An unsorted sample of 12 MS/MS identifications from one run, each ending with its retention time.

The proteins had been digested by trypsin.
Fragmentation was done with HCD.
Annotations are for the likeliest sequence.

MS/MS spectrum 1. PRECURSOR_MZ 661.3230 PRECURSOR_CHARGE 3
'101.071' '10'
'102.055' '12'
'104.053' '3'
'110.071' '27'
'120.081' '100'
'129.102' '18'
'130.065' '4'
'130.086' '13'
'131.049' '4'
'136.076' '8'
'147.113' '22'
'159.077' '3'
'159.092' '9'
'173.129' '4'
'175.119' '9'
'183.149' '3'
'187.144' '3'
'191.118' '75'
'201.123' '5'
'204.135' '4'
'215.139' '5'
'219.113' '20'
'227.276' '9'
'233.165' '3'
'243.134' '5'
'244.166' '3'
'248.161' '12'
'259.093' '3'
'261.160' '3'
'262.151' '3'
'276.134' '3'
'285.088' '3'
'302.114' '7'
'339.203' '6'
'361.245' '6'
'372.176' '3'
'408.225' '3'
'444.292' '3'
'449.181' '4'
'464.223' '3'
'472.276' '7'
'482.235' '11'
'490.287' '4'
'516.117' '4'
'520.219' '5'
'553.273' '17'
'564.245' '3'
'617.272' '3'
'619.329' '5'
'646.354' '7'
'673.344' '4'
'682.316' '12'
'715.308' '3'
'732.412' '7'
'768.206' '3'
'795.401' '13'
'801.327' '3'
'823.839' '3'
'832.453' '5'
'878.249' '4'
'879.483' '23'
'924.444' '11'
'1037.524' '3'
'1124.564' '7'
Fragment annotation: y1 +R = 175.119, y2 +S = 262.151, y4 +GY = 482.235, y5 +A = 553.273, y6 +E = 682.316, y7 +L = 795.401, y8 +E = 924.444, y9 +L = 1037.524, y10 +S = 1124.564, b2 +WD = 302.114, b3 +F = 449.181, b4 +A = 520.219, b5 +P = 617.272, y4-H2O = 464.223, int. PLQ = 339.203, int. ELE = 372.176, Imm-Q = 101.071, Imm-E = 102.055, Imm-F = 120.081, Imm-Y = 136.076, Imm-W = 159.092
Suggested sequence: WDFAPLQSLELEAGYSR
Reliability: 0.90
RT: 77.1 min

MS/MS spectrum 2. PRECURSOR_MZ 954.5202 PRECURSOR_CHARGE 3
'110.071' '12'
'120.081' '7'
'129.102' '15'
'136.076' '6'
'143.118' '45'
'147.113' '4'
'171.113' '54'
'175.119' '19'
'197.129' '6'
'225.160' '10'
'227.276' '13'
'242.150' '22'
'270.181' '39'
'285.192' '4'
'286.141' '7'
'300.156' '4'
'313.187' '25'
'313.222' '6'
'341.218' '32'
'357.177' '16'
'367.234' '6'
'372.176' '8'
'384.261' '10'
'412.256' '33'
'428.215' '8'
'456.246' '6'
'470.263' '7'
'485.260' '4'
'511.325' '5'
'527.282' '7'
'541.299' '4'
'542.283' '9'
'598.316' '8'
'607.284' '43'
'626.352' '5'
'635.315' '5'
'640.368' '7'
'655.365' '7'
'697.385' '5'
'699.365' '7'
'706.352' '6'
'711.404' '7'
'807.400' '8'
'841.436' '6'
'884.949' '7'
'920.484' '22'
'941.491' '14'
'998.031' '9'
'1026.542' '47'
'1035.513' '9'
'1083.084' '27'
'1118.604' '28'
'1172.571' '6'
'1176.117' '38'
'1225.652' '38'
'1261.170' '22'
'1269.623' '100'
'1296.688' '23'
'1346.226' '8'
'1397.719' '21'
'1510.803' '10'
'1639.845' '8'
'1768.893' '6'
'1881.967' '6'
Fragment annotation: y1 +R = 175.119, y5 = 607.284, y6 +V = 706.352, y7 +T = 807.400, y8 +L = 920.484, y9 +D = 1035.513, y10 +H = 1172.571, y11 +P = 1269.623, y11^2 = 635.315, y12 +K = 1397.719, y12^2 = 699.365, y13 +I = 1510.803, y14 +E = 1639.845, y15 +E = 1768.893, y15^2 = 884.949, y16 +L = 1881.967, y16^2 = 941.491, y17^2 +L = 998.031, y18^2 +G = 1026.542, y19^2 +L = 1083.084, y20^2 +A = 1118.604, y21^2 +D = 1176.117, y22^2 +V = 1225.652, y23^2 +A = 1261.170, y24^2 +A = 1296.688, y25^2 +V = 1346.226, b2 +AV = 171.113, b3 +V = 270.181, b4 +A = 341.218, b5 +A = 412.256, b6 +V = 511.325, b7 +D = 626.352, b8 +A = 697.385, a2 = 143.118, a4 = 313.222, a5 = 384.261, int. VP = 197.129, int. VAA = 242.150, int. AVD = 286.141, int. DAL = 300.156, int. AAVD = 357.177, int. LEE = 372.176, int. LLEE = 485.260, Imm-H = 110.071, Imm-Y = 136.076
Suggested sequence: AVVAAVDALGLLEEIKPHDLTVPYGDR
Reliability: 0.99
RT: 77.1 min

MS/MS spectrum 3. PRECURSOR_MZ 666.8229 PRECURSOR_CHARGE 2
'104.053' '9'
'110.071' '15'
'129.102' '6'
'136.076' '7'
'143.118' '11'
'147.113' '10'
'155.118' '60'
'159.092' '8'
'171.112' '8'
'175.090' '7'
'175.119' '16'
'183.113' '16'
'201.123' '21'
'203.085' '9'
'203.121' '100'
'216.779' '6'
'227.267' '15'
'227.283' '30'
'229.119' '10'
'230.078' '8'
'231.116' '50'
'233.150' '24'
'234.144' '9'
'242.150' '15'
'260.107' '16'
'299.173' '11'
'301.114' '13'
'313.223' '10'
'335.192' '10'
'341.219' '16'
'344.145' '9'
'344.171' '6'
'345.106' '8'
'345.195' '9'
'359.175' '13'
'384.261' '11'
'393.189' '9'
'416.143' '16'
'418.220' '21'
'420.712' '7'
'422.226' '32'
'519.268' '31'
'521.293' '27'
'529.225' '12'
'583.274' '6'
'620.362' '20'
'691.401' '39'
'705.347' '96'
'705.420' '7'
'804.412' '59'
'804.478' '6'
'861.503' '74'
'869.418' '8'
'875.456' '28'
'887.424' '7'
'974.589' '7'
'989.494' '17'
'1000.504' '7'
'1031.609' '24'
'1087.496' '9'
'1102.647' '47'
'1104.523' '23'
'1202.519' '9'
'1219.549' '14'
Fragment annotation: y1 +R = 175.119, y3 +GW = 418.220, y4 +T = 519.268, y5 +W = 705.347, y6 +V = 804.412, y7 +A = 875.456, y8 +N = 989.494, y9 +D = 1104.523, y10 +D = 1219.549, b2 +LD = 229.119, b3 +D = 344.145, b5 +NA = 529.225, y2-NH3 = 344.171, y9-NH3 = 1087.496, y10-NH3 = 1202.519, a2 = 201.123, int. DNA = 301.114, int. DDN = 345.106, int. DDNA = 416.143, Imm-W = 159.092
Suggested sequence: LDDNAVWTGWR
Reliability: 0.99
Probable second peptide in the scan: VMAGLGIAVVSTSK, 2+, precursor 666.88. Ions: y1 = 147.113, b2 = 231.116, y2 = 234.144, y3 = 335.192, b4 = 359.175, y4 = 422.226, y5 = 521.293, y6 = 620.362, y7 = 691.401, y8 = 804.478, y9 = 861.503, y10 = 974.589, y11 = 1031.609, y12 = 1102.647
RT: 47.4 min

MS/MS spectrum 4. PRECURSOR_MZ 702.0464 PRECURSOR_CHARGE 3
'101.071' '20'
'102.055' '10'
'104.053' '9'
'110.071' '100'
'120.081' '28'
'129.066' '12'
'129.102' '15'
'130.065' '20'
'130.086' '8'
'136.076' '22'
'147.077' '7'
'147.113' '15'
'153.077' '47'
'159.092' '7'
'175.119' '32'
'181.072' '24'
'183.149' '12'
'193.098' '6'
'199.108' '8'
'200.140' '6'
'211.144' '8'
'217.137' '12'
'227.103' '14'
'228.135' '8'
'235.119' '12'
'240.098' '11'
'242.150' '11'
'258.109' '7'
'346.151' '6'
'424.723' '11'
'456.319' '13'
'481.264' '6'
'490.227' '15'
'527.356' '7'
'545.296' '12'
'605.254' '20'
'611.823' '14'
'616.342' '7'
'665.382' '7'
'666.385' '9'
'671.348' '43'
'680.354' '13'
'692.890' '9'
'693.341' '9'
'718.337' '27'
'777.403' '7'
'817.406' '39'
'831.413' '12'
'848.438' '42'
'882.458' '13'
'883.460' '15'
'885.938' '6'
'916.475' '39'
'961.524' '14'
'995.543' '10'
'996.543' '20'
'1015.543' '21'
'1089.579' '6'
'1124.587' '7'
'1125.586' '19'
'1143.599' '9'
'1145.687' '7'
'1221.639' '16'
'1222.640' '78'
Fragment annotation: y1 +R = 175.119, y4 +EAD = 490.227, y5 +D = 605.254, y6 +L = 718.337, y7 +V = 817.406, y8 +V = 916.475, y9 +V = 1015.543, y10 +Q = 1143.599, b7 = 777.403, b8 +A = 848.438, b8^2 = 424.723, b9 +I = 961.524, b9^2 = 481.264, b10 +Q = 1089.579, b10^2 = 545.296, y10-H2O = 1125.586, b8-NH3 = 831.413, a1 = 101.071, int. GA = 129.066, int. IN-CO = 200.140, int. IN = 228.135, int. IQ = 242.150, Imm-E = 102.055, Imm-H = 110.071
Suggested sequence: QNHINLGAIQVVVLDEADR
Reliability: 0.99
RT: 59.4 min

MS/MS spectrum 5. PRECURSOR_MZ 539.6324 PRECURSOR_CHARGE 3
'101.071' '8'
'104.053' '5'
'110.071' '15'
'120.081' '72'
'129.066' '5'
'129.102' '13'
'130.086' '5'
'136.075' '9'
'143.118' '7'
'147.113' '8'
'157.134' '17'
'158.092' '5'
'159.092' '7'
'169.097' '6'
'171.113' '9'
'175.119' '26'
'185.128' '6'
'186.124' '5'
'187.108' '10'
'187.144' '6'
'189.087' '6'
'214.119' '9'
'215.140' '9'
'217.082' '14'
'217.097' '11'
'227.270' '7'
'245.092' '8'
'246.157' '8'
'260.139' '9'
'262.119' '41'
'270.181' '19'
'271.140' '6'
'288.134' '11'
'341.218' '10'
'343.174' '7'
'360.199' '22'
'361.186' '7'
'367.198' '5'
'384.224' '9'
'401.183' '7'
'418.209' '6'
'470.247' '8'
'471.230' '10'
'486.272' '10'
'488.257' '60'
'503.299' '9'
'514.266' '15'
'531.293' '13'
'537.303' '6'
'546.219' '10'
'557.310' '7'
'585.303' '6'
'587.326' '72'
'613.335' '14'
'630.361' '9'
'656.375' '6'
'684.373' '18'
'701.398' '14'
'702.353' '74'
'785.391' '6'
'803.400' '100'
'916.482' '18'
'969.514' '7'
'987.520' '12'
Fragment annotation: y1 +R = 175.119, y2 +A = 246.157, y3 +N = 360.199, y4 +Q = 488.257, y5 +V = 587.326, y6 +D = 702.353, y7 +T = 803.400, y8 +I = 916.482, y9 +A = 987.520, b2 +FN = 262.119, b3 +V = 361.186, b4 +G = 418.209, b5 +L = 531.293, b6 +V = 630.361, b7 +A = 701.398, y1-NH3 = 158.092, y4-H2O = 470.247, y4-NH3 = 471.230, y7-H2O = 785.391, y9-H2O = 969.514, b2-NH3 = 245.092, b3-H2O = 343.174, b4-NH3 = 401.183, b5-NH3 = 514.266, b6-NH3 = 613.335, b7-NH3 = 684.373, a5 = 503.299, int. GL-CO = 143.118, int. AI-CO = 157.134, int. GL = 171.113, int. AI = 185.128, int. NV-CO = 186.124, int. IT-CO = 187.144, int. TD-CO = 189.087, int. NV = 214.119, int. IT = 215.140, int. TD = 217.082, int. VGL = 270.181, int. NVG = 271.140, int. GLVA = 341.218, int. NVGL = 384.224, Imm-Q = 101.071, Imm-F = 120.081
Suggested sequence: FNVGLVAITDVQNAR
Reliability: 0.98
RT: 57.4 min

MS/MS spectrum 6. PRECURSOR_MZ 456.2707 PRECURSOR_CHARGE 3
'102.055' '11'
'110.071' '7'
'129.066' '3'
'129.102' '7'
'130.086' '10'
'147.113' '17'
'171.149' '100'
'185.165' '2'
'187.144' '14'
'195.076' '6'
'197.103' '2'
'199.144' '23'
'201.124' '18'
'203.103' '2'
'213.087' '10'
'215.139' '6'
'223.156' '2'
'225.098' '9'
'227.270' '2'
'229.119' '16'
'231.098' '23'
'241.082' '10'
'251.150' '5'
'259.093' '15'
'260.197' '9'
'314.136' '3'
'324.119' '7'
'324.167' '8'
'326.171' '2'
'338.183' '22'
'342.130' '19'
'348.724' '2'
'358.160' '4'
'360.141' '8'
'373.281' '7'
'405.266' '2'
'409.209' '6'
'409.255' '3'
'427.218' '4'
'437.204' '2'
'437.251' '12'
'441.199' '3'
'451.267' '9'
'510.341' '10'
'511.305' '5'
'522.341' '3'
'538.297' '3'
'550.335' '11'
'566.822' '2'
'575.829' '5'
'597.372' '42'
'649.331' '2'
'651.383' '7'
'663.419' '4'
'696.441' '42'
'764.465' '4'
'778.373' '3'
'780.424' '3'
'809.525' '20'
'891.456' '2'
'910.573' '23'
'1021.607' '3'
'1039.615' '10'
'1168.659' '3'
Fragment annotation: y1 +K = 147.113, y2 +L = 260.197, y3 +L = 373.281, y3^2 = 187.144, y4 +H = 510.341, y5 +S = 597.372, y6 +V = 696.441, y6^2 = 348.724, y7 +L = 809.525, y7^2 = 405.266, y8 +T = 910.573, y9 +E = 1039.615, y10 +E = 1168.659, b2 +VV = 199.144, y1-H2O = 129.102, y1-NH3 = 130.086, y9-H2O = 1021.607, y9-H2O^2 = 511.305, y10-H2O^2 = 575.829, a2 = 171.149, int. SH-CO = 197.103, int. VE-CO = 201.124, int. ET-CO = 203.103, int. ET-H2O = 213.087, int. TL = 215.139, int. HL-CO = 223.156, int. SH = 225.098, int. VE = 229.119, int. ET = 231.098, int. EE-H2O = 241.082, int. HL = 251.150, int. EE = 259.093, int. VSH = 324.167, int. SHL = 338.183, int. EET-H2O = 342.130, int. VEE = 358.160, int. EET = 360.141, int. LVSH = 437.251, int. SHLL = 451.267, Imm-E = 102.055, Imm-H = 110.071
Suggested sequence: VVEETLVSHLLK
Reliability: 0.99
RT: 43.1 min

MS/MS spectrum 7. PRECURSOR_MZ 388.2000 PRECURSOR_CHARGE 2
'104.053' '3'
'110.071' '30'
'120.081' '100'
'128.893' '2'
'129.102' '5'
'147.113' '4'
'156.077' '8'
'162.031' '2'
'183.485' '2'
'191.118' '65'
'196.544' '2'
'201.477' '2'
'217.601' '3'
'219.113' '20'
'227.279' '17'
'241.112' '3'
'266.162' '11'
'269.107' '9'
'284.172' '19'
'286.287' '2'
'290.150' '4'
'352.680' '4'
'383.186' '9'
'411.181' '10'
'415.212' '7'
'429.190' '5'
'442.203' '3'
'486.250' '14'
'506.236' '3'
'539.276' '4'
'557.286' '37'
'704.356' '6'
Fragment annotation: y1 +K = 147.113, y2 +H = 284.172, y3 +M = 415.212, y4 +A = 486.250, y5 +A = 557.286, y6 +F = 704.356, y6^2 = 352.680, b2 +AF = 219.113, b3 +A = 290.150, y1-H2O = 129.102, y2-H2O = 266.162, a2 = 191.118, int. MH-CO = 241.112, int. MH = 269.107, int. AAMH = 411.181, Imm-M = 104.053, Imm-H = 110.071, Imm-F = 120.081
Suggested sequence: AFAAMHK
Reliability: 0.99
RT: 4.6 min

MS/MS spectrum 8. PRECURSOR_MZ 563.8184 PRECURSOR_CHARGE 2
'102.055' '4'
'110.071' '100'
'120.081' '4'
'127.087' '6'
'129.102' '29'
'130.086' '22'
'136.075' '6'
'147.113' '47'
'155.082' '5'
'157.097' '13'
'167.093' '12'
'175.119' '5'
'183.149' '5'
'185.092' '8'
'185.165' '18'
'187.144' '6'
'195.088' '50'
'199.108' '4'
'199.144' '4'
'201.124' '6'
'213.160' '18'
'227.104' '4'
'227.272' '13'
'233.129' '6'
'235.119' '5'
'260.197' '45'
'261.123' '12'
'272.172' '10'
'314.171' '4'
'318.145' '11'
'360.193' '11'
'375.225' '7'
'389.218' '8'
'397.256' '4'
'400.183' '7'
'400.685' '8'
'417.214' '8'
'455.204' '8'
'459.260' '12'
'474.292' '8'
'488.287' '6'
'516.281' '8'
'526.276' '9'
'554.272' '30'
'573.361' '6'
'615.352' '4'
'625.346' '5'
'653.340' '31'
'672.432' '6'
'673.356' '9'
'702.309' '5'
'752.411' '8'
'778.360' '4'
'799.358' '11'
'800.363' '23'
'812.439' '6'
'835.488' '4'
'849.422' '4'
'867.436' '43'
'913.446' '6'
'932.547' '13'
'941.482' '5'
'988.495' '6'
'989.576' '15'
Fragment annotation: y1 +K = 147.113, y2 +I = 260.197, y3 +D = 375.225, y4 +V = 474.292, y5 +V = 573.361, y6 +V = 672.432, y7 +Y = 835.488, y8 +P = 932.547, y9 +G = 989.576, b2 +HG = 195.088, b4 +PY = 455.204, b5 +V = 554.272, b6 +V = 653.340, b7 +V = 752.411, b8 +D = 867.436, y1-H2O = 129.102, y1-NH3 = 130.086, b8-H2O = 849.422, a2 = 167.093, a5 = 526.276, a6 = 625.346, int. GP-CO = 127.087, int. GP = 155.082, int. VV = 199.144, int. PY-CO = 233.129, int. PY = 261.123, int. VVD = 314.171, int. GPY = 318.145, int. PYV = 360.193, int. GPYV = 417.214, int. PYVV = 459.260, int. PYVVVD = 673.356, Imm-H = 110.071, Imm-Y = 136.075
Suggested sequence: HGPYVVVDIK
Reliability: 0.99
RT: 24.9 min

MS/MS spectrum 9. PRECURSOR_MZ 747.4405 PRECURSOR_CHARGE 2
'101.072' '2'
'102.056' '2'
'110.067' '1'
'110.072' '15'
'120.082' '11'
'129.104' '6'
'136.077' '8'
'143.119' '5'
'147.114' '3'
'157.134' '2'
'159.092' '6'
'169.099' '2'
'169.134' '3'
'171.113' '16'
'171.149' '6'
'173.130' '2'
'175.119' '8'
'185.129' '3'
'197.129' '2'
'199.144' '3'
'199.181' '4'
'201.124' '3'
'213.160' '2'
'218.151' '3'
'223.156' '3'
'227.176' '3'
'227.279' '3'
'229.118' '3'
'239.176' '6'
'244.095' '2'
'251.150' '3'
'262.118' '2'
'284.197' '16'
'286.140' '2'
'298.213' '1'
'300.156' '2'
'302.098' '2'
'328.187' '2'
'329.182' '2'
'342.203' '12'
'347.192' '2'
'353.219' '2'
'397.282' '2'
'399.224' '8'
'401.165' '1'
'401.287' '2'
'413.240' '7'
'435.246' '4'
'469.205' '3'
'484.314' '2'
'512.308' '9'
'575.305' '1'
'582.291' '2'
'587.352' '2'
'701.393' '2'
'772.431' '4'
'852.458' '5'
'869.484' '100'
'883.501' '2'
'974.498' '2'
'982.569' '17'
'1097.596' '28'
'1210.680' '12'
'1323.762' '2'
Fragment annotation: y1 +R = 175.119, y3 +II = 401.287, y5 +GE = 587.352, y6 +N = 701.393, y7 +A = 772.431, y8 +P = 869.484, y8^2 = 435.246, y9 +I = 982.569, y10 +D = 1097.596, y11 +L = 1210.680, y12 +L = 1323.762, b2 +VA = 171.113, b3 +L = 284.197, b4 +L = 397.282, b5 +D = 512.308, y8-NH3 = 852.458, a2 = 143.119, a5 = 484.314, int. AL-CO = 157.134, int. PA = 169.099, int. AL = 185.129, int. LL-CO = 199.181, int. LD-CO = 201.124, int. LL = 227.176, int. LD = 229.118, int. ALL = 298.213, int. GEI = 300.156, int. LLD = 342.203, int. ALLD = 413.240, int. PANGE = 469.205, int. PANGEI = 582.291, Imm-E = 102.056
Suggested sequence: VALLDIPANGEIIR
Reliability: 0.99
RT: 59.6 min

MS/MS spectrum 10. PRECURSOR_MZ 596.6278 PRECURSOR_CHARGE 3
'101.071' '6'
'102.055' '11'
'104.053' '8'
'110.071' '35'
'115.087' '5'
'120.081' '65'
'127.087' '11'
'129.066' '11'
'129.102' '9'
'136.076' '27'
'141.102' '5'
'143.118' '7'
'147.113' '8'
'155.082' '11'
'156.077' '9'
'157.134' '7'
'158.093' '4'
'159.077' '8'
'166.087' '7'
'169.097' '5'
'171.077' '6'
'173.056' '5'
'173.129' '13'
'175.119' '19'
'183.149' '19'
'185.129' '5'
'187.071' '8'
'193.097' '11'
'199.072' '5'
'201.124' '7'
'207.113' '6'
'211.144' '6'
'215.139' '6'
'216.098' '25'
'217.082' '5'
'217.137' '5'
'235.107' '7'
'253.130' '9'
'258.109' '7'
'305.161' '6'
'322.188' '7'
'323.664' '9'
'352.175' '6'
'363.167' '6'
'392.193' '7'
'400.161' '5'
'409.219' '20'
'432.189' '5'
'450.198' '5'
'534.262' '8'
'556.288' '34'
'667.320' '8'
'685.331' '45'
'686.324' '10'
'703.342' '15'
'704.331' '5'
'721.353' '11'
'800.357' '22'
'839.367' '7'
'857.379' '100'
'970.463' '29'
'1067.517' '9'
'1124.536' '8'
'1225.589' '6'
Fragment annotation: y1 +R = 175.119, y2 +F = 322.188, y3 +S = 409.219, y4 +F = 556.288, y5 +E = 685.331, y6 +D = 800.357, y7 +G = 857.379, y8 +L = 970.463, y9 +P = 1067.517, y9^2 = 534.262, y10 +G = 1124.536, y11 +T = 1225.589, b2 +TN = 216.098, b3 +F = 363.167, b4 +S = 450.198, b7 +LTG = 721.353, y1-NH3 = 158.093, y2-NH3 = 305.161, y3-NH3 = 392.193, y5-H2O = 667.320, y7-H2O = 839.367, b2-NH3 = 199.072, b4-H2O = 432.189, b7-H2O = 703.342, b7-NH3 = 704.331, int. GP-CO = 127.087, int. GP = 155.082, int. TG = 159.077, int. GD = 173.056, int. SL-CO = 173.129, int. PL-CO = 183.149, int. SL = 201.124, int. FS-CO = 207.113, int. PL = 211.144, int. LT = 215.139, int. FS = 235.107, Imm-E = 102.055, Imm-F = 120.081
Suggested sequence: TNFSLTGPLGDEFSFR
Reliability: 0.99
RT: 70.4 min

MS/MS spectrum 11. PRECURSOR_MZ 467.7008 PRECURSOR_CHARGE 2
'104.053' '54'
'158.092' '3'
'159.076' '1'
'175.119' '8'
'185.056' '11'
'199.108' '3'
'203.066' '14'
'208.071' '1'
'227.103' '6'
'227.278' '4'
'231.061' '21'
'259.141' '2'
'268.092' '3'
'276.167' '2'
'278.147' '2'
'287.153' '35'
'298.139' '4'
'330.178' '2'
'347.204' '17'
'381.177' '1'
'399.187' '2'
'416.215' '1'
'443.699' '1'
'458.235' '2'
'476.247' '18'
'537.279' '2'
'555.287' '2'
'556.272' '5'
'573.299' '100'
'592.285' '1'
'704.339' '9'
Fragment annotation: y1 +R = 175.119, y2 +T = 276.167, y3 +A = 347.204, y4 +E = 476.247, y5 +P = 573.299, y5^2 = 287.153, y6 +M = 704.339, b2 +DD = 231.061, y1-NH3 = 158.092, y2-NH3 = 259.141, y3-NH3 = 330.178, y4-H2O = 458.235, y5-H2O = 555.287, y5-NH3 = 556.272, y5-H2O^2 = 278.147, a2 = 203.066, int. PE-CO = 199.108, int. PE = 227.103, int. PEA = 298.139, int. PEAT = 399.187, Imm-M = 104.053
Suggested sequence: DDMPEATR
Reliability: 0.99
RT: 9.8 min

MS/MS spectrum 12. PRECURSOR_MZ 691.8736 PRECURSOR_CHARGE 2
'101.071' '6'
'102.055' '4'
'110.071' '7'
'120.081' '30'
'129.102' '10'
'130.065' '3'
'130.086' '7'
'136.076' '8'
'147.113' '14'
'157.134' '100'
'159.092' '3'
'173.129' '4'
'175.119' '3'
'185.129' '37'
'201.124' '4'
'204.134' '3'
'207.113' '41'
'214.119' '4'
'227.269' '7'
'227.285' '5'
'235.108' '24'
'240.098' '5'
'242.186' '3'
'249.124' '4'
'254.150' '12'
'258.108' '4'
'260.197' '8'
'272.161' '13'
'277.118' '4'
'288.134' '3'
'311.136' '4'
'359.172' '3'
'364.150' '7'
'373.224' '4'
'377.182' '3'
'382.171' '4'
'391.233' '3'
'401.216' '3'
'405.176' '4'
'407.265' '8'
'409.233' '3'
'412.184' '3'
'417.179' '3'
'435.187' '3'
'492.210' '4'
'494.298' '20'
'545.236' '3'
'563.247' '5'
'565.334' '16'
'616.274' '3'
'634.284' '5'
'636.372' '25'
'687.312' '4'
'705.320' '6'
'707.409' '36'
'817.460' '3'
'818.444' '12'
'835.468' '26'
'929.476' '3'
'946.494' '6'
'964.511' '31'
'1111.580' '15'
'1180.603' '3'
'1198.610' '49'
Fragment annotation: y1 +K = 147.113, y2 +L = 260.197, y3 +F = 407.265, y4 +S = 494.298, y5 +A = 565.334, y6 +A = 636.372, y7 +A = 707.409, y8 +Q = 835.468, y9 +E = 964.511, y10 +F = 1111.580, y11 +S = 1198.610, b2 +AI = 185.129, b3 +S = 272.161, y1-H2O = 129.102, y1-NH3 = 130.086, y2-H2O = 242.186, y8-H2O = 817.460, y8-NH3 = 818.444, y8-H2O^2 = 409.233, y9-H2O = 946.494, y11-H2O = 1180.603, b3-H2O = 254.150, b4-H2O = 401.216, a2 = 157.134, int. IS-CO = 173.129, int. IS = 201.124, int. SF-CO = 207.113, int. AAA = 214.119, int. SF = 235.108, int. EQ-H2O = 240.098, int. FE-CO = 249.124, int. EQ = 258.108, int. FE = 277.118, int. SFE = 364.150, int. AASF = 377.182, int. FEQ = 405.176, int. SFEQ = 492.210, Imm-Q = 101.071, Imm-E = 102.055, Imm-F = 120.081
Suggested sequence: AISFEQAAASFLK
Reliability: 0.99
RT: 66.5 min